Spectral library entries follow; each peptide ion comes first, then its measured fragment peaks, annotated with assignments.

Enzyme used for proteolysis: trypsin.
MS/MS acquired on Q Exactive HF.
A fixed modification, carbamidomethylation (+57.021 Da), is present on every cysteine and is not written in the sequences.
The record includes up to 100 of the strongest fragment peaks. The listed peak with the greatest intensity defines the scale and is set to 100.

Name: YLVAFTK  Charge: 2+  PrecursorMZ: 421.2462
143.117;11 [int VA-CO]
147.112;27 [y1]
171.112;7 [int VA]
175.119;12
177.101;7
185.164;3
199.180;39
201.122;3
205.096;7
207.112;6
246.180;13
248.159;30 [y2]
249.159;100 [a2]
277.153;19 [b2]
285.154;3
395.227;24 [y3]
409.241;6
466.263;25 [y4]
472.284;3
523.287;3
565.331;90 [y5]
616.363;40
629.327;6
636.369;11
678.414;30 [y6]
693.389;63
730.374;7
Reliability: 0.99